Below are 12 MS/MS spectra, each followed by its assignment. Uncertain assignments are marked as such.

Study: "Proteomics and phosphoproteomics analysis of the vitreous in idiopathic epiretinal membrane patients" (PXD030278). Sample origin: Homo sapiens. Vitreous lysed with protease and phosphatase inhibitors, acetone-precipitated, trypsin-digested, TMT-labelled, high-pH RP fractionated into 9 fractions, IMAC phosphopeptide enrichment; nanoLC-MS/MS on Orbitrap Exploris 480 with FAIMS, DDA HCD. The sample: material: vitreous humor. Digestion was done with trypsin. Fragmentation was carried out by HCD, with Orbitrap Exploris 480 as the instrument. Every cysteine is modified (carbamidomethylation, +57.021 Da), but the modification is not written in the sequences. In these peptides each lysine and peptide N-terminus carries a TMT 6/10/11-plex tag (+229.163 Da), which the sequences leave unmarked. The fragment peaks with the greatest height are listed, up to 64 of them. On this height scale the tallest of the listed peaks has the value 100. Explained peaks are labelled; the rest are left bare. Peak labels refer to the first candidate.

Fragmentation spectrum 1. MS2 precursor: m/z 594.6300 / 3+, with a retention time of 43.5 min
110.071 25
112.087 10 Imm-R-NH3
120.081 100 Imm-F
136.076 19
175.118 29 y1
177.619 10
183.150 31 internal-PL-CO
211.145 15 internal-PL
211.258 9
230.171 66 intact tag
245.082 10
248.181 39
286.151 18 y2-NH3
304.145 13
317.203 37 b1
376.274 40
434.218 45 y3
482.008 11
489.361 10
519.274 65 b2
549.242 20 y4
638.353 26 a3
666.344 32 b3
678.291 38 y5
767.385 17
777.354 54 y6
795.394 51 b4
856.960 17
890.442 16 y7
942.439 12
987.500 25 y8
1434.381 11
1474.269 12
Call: SW[Oxidation]FEPLVEDMQR
How sure: 90%
Runners-up: -
Theoretical neutral mass: 1780.8657 Da; Precursor error: +1.4 ppm; Explained intensity: 73%; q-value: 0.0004; Neutral mass: 1780.868 Da

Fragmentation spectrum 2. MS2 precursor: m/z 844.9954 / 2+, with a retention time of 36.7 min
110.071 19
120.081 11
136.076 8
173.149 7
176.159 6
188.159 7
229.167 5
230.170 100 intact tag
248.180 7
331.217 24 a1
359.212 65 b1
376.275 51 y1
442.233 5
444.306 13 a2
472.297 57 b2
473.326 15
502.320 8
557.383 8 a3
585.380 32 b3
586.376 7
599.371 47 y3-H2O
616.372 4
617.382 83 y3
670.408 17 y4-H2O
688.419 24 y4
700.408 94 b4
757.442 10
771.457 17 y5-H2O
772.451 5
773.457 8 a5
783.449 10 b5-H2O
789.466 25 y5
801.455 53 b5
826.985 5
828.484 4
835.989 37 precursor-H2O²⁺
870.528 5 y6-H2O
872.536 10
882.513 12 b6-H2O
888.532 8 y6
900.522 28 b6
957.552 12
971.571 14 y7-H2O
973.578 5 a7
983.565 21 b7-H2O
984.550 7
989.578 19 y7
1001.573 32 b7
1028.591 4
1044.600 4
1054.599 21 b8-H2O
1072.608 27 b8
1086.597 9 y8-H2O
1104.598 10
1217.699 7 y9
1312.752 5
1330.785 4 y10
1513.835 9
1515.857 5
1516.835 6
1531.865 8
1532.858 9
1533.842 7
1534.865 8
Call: ELLDTVTAP[Oxidation]QK
How sure: 70%
Runners-up: -
Neutral mass: 1687.976 Da

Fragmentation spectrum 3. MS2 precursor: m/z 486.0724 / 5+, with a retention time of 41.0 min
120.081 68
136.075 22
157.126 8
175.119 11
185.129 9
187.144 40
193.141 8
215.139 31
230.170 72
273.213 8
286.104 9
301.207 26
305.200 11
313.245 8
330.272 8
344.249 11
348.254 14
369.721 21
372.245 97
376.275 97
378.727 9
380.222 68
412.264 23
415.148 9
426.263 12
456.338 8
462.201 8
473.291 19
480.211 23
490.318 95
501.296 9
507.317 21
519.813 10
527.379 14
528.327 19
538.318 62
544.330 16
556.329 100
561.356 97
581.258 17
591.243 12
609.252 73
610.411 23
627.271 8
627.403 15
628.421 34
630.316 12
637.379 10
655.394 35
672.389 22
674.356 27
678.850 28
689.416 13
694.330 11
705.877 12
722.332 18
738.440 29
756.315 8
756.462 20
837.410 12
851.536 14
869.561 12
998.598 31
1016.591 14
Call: no reliable match
Neutral mass: 2425.326 Da

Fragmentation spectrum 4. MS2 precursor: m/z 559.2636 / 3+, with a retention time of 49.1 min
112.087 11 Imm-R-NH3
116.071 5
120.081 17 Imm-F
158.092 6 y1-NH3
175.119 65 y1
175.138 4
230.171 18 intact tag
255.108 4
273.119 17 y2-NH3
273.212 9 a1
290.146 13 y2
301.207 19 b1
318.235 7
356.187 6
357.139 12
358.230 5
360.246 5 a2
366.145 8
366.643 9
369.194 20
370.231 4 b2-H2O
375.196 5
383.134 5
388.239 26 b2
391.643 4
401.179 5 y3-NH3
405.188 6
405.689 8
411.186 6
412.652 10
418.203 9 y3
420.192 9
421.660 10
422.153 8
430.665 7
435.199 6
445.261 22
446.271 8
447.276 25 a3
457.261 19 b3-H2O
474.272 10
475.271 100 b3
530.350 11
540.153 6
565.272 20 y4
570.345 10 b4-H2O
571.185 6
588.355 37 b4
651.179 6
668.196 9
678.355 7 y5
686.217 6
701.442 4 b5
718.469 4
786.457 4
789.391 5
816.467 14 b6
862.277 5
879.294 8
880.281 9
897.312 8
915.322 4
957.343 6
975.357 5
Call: ASSIIDELFQDR with an iron(III) ion in place of three protons (+52.911 Da) (unlocalised)
How sure: 90%
Runners-up: -
Neutral mass: 1674.769 Da

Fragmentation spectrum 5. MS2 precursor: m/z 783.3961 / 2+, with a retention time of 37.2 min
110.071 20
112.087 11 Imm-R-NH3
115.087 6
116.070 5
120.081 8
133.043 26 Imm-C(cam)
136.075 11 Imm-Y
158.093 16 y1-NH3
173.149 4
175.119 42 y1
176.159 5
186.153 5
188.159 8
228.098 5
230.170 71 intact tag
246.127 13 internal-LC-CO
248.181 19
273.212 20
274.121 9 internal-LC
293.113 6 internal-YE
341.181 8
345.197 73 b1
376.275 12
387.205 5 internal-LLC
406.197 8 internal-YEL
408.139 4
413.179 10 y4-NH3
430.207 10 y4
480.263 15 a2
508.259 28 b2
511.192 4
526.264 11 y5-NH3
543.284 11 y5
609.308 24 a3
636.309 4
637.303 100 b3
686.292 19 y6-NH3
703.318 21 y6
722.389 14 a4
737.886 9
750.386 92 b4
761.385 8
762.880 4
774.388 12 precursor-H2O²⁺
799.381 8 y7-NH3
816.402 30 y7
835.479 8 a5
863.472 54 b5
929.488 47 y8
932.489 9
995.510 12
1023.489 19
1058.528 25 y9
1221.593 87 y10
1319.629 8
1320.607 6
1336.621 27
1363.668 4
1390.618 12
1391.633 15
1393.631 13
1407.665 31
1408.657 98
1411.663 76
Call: DYELLCLD[Dehydrated]GTR
How sure: 80%
Runners-up: DYELLCLDGT[Dehydrated]R - 10%
Neutral mass: 1564.778 Da

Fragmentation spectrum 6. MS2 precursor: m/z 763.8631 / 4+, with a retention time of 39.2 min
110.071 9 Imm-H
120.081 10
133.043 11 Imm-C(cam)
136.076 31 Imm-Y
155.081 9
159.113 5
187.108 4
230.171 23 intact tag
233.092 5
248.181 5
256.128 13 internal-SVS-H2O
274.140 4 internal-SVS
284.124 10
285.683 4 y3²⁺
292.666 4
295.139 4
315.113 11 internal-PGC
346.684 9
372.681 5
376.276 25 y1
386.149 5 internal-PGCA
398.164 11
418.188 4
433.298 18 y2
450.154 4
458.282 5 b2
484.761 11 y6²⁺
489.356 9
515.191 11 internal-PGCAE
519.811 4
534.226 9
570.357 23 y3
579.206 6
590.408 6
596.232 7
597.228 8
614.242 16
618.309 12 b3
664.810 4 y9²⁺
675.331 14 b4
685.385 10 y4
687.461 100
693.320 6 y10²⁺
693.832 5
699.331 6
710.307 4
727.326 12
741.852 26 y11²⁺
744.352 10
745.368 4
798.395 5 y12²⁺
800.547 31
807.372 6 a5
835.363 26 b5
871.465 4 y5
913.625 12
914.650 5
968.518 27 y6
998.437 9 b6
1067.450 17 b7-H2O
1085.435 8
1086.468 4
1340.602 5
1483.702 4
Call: DLCGCYSVSSVLPGCAEPWN[Deamidated]HGK
How sure: 99%
Runners-up: -
Theoretical neutral mass: 3051.4294 Da; Precursor error: -2.0 ppm; Explained intensity: 50%; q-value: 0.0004; Neutral mass: 3051.423 Da

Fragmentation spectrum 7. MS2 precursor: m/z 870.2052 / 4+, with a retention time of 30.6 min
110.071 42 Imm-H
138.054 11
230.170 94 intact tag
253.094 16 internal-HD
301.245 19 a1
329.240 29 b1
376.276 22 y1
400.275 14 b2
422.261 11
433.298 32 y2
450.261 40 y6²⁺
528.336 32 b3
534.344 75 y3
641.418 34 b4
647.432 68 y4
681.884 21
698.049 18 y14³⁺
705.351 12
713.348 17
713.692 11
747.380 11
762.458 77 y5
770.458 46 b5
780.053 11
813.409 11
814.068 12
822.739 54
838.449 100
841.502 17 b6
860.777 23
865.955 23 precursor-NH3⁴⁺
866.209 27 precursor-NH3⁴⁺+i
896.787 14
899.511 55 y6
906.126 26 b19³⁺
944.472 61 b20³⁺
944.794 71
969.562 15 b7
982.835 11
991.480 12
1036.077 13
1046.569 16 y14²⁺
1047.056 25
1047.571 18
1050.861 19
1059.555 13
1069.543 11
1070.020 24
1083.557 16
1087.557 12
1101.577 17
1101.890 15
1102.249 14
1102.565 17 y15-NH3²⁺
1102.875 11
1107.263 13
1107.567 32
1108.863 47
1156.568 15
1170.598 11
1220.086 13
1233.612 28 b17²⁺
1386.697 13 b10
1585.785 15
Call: VAQLEAQCQEPCKDTVQIHDITGK and a sodium ion in place of a proton (+21.982 Da), position not fixed by the fragments
How sure: 90%
Runners-up: -
Neutral mass: 3476.792 Da

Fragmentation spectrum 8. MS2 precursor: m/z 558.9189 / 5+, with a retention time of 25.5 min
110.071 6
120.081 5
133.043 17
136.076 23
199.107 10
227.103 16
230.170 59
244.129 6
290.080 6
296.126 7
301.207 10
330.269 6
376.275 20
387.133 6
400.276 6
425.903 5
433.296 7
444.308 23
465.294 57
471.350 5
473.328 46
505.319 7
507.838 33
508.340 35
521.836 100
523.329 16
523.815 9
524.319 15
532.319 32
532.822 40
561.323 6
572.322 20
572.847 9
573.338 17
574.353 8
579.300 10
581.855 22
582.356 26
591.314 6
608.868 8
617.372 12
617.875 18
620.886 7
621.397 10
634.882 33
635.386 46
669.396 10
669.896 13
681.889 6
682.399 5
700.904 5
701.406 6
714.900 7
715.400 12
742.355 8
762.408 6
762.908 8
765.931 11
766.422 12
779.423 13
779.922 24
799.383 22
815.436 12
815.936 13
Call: no reliable match
Neutral mass: 2789.558 Da

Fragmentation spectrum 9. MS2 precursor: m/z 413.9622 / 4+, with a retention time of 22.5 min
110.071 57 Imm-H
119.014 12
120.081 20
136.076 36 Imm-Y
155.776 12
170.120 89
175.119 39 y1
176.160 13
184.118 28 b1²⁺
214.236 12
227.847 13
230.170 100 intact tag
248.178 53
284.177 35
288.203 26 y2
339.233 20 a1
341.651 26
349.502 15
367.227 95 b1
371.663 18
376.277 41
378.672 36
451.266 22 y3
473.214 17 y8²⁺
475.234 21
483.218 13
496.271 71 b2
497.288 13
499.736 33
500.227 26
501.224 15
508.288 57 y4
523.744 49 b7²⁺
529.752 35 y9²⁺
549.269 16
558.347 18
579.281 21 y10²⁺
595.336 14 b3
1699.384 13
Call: HEVLEGNVGYLR plus a calcium ion in place of two protons (+37.947 Da), site not determined
How sure: 90%
Runners-up: -
Neutral mass: 1651.820 Da

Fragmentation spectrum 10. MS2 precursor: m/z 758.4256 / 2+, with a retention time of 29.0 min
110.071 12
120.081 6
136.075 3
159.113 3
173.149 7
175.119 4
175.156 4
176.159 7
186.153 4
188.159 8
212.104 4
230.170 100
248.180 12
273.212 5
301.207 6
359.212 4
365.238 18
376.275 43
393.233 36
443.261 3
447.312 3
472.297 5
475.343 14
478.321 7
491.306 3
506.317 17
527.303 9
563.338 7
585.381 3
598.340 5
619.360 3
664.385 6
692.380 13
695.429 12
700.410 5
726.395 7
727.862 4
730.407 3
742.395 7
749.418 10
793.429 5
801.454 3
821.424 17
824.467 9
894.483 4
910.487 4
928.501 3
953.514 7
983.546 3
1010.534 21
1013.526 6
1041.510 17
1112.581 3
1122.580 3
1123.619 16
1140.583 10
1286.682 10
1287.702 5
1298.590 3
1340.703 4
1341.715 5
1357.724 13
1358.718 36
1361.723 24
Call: no peptide assigned
Neutral mass: 1514.837 Da

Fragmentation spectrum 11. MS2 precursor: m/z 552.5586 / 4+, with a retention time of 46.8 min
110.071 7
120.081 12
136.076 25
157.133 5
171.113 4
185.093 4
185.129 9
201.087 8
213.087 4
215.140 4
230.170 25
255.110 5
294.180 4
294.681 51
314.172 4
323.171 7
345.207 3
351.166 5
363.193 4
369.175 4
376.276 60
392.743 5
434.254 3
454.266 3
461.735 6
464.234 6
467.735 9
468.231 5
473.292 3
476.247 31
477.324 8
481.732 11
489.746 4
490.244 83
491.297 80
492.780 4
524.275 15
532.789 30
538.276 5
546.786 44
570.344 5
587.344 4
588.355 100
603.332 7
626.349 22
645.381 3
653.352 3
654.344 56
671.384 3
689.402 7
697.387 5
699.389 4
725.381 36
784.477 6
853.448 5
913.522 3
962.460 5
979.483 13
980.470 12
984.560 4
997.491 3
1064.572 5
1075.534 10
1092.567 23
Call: no confident match
Neutral mass: 2206.205 Da

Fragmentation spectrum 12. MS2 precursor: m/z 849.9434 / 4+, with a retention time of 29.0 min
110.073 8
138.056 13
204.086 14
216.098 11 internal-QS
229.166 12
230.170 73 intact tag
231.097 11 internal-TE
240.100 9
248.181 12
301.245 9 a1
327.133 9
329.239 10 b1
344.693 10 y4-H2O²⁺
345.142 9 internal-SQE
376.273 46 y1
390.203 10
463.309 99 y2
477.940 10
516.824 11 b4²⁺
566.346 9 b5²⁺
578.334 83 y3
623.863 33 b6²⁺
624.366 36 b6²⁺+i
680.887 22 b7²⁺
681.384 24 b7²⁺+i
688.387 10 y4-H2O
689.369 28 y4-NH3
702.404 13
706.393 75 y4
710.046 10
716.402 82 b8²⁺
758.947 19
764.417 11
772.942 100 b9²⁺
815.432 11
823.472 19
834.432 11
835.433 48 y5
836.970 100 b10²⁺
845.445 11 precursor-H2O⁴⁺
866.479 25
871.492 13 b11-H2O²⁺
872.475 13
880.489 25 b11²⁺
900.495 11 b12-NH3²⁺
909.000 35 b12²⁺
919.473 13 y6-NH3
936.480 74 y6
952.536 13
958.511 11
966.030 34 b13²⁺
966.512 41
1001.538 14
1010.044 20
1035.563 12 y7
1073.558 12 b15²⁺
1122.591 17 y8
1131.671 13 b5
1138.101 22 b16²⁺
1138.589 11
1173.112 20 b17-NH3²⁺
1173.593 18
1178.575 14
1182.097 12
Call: VQW[Dioxidation]KVDNALQSGNSQESVTEQDSK
How sure: 85%
Runners-up: -
Theoretical neutral mass: 3395.7413 Da; Precursor error: +0.9 ppm; Explained intensity: 77%; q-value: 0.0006; Neutral mass: 3395.744 Da